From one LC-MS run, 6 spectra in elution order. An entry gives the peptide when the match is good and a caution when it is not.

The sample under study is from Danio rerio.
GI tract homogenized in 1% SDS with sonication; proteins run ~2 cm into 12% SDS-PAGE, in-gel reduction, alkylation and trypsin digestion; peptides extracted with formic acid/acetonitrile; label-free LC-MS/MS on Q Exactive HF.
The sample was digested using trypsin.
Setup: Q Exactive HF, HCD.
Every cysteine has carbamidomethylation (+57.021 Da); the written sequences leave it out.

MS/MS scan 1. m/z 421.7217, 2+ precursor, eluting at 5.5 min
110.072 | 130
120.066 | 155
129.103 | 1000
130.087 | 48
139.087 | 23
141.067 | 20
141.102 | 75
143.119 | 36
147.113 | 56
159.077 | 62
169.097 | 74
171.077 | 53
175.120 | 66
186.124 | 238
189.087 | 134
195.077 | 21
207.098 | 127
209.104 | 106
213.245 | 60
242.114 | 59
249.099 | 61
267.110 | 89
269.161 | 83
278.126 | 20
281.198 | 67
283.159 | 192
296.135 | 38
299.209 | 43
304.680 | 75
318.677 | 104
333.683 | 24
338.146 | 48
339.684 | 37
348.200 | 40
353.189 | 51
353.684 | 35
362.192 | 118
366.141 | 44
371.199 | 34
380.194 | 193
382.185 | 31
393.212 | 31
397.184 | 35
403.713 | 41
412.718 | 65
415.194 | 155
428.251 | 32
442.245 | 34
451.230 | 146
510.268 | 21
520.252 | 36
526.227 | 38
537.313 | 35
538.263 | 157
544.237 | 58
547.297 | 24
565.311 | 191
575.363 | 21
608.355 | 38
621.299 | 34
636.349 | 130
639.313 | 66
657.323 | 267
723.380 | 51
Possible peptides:
1) GKLEHAST	0.99
PTMs: none
Calculated mass: 841.4294 Da
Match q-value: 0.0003
Precursor neutral mass: 841.429 Da
Peak labels:
- 120.066: y1
- 207.098: y2
- 415.194: y4
- 544.237: y5
- 657.323: y6
- 393.212: y7++
- 186.124: b2
- 299.209: b3
- 428.251: b4
- 565.311: b5
- 283.159: b5++
- 636.349: b6
- 318.677: b6++
- 723.380: b7
- 362.192: b7++
- 189.087: y2-H2O
- 397.184: y4-H2O
- 526.227: y5-H2O
- 639.313: y6-H2O
- 169.097: b2-NH3
- 281.198: b3-H2O
- 547.297: b5-H2O
- 353.189: b7-H2O++
- 353.684: b7-NH3++
- 537.313: a5
- 608.355: a6
- 412.718: prec-H2O++
- 141.067: internal-AS-H2O
- 159.077: internal-AS
- 209.104: internal-HA
- 249.099: internal-EH-H2O
- 267.110: internal-EH
- 278.126: internal-HAS-H2O
- 296.135: internal-HAS
- 338.146: internal-EHA
- 380.194: internal-LEH
- 451.230: internal-LEHA
- 110.072: imm H

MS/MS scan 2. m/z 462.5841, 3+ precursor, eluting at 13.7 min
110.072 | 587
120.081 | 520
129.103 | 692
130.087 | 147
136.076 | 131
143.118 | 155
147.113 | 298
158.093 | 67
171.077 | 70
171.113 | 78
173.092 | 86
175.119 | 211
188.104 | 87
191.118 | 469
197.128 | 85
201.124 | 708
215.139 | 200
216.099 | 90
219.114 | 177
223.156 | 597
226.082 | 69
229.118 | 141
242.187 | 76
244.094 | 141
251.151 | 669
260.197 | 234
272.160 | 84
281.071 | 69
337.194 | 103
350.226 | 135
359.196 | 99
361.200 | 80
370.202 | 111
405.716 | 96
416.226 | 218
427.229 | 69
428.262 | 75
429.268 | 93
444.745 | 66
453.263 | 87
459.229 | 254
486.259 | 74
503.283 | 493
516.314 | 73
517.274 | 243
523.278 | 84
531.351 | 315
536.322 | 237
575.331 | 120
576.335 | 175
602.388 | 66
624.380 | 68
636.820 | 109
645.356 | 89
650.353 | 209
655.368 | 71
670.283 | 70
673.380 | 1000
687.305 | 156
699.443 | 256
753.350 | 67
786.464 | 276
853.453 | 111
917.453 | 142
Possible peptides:
1) NTDNKNPATAVLK	0.90
PTMs: none
Calculated mass: 1384.7310 Da
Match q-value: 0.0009
Precursor neutral mass: 1384.730 Da
Peak labels:
- 147.113: y1
- 260.197: y2
- 531.351: y5
- 602.388: y6
- 699.443: y7
- 350.226: y7++
- 216.099: b2
- 687.305: b6
- 129.103: y1-H2O
- 130.087: y1-NH3
- 242.187: y2-H2O
- 670.283: b6-NH3
- 188.104: a2

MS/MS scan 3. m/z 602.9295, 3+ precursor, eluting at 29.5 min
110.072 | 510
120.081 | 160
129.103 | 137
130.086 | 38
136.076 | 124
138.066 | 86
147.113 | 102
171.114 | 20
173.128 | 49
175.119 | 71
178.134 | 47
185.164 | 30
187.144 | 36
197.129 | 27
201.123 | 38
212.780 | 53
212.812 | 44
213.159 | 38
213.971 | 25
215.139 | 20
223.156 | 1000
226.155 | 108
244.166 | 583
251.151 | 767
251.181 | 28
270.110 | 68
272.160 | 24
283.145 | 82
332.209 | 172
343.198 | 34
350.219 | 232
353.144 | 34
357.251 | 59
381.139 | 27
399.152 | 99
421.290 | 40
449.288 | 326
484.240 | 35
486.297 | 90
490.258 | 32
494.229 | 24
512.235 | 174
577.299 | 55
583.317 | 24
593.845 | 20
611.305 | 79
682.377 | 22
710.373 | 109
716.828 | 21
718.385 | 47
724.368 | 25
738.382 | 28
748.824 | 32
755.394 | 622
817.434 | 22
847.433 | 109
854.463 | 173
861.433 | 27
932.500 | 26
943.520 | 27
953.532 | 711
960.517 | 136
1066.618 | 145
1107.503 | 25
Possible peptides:
1) FYTSHN(deam)GM(ox)QFSTVDR	0.30
Precursor neutral mass: 1805.767 Da
Peak labels:
- 175.119: y1
- 490.258: y4
- 577.299: y5
- 724.368: y6
- 748.824: y13++
- 1107.503: y10-CH4SO
- 716.828: y13-CH4SO++
- 283.145: a2
- 110.072: imm H
- 120.081: imm F
- 136.076: imm Y

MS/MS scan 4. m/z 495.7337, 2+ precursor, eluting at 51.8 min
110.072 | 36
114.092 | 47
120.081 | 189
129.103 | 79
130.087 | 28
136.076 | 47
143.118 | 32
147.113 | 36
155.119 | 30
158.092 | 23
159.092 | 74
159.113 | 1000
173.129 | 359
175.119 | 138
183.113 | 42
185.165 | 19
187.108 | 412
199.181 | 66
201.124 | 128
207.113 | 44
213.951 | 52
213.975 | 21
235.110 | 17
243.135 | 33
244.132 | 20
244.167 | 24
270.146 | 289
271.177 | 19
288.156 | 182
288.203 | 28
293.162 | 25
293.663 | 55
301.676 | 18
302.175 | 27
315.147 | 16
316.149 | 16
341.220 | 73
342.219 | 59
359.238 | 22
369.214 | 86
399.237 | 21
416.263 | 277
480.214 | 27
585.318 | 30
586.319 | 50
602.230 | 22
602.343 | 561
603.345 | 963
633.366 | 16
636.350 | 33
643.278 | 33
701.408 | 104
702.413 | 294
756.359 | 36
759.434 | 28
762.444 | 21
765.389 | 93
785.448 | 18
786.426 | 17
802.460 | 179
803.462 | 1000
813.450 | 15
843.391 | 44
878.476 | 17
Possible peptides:
1) FSLYDMSK	0.80
Precursor neutral mass: 989.453 Da
Peak labels:
- 147.113: y1
- 480.214: y4
- 643.278: y5
- 756.359: y6
- 843.391: y7
- 235.110: b2
- 129.103: y1-H2O
- 130.087: y1-NH3
- 207.113: a2
- 120.081: imm F
- 136.076: imm Y

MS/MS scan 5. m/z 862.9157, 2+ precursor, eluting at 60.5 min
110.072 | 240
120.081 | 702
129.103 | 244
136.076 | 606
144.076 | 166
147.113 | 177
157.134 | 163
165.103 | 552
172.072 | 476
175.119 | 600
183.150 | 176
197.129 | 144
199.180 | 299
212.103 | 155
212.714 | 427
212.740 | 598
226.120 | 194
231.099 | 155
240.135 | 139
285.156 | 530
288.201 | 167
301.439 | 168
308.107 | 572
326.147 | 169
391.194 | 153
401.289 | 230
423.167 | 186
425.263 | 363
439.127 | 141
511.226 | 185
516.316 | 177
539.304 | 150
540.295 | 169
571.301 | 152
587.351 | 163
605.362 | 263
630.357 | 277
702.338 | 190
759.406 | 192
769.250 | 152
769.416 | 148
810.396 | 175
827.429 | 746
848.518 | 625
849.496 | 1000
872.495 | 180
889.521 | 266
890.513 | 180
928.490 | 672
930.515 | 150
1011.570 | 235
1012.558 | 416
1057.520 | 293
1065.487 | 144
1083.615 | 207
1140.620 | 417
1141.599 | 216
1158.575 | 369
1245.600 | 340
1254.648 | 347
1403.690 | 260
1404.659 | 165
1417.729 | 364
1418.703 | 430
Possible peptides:
1) FCYNGAYPLVN(deam)HLR	0.90
PTMs: deamidation on N11
Calculated mass: 1723.8141 Da
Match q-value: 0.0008
Precursor neutral mass: 1723.817 Da
Peak labels:
- 175.119: y1
- 288.201: y2
- 425.263: y3
- 540.295: y4
- 849.496: y7
- 1012.558: y8
- 1140.620: y10
- 1254.648: y11
- 1417.729: y12
- 308.107: b2
- 110.072: imm H
- 120.081: imm F
- 136.076: imm Y

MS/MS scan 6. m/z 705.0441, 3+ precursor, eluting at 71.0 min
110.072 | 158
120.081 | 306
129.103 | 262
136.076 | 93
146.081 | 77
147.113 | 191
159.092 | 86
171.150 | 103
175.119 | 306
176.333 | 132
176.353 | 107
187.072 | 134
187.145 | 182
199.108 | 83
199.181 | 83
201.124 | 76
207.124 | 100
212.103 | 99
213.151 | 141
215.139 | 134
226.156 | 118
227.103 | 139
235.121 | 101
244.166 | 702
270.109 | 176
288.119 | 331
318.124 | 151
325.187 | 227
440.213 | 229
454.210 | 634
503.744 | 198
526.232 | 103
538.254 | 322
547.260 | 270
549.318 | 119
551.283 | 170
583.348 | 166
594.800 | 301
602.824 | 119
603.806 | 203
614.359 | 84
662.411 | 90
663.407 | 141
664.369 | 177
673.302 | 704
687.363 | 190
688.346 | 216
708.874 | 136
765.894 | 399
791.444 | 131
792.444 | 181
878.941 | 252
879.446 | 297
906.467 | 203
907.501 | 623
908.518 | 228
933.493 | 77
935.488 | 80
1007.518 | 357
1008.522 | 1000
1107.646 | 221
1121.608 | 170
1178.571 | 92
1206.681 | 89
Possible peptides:
1) M(ox)VE(-h2o)PAFPHVSLPLNPEIPK	0.75
2) MVE(-h2o)P(ox)AFPHVSLPLNPEIPK	0.05
Precursor neutral mass: 2112.110 Da
Peak labels under the best match:
- 147.113: y1
- 244.166: y2
- 583.348: y5
- 1107.646: y10
- 526.232: b5
- 673.302: b6
- 454.210: b8++
- 503.744: b9++
- 547.260: b10++
- 603.806: b11++
- 708.874: b13++
- 765.894: b14++
- 878.941: b16++
- 935.488: b17++
- 129.103: y1-H2O
- 226.156: y2-H2O
- 538.254: b10-H2O++
- 594.800: b11-H2O++
- 325.187: internal-PLN
- 551.283: internal-PLNPE
- 664.369: internal-PLNPEI
- 110.072: imm H
- 120.081: imm F
- 879.446: b16++ iso1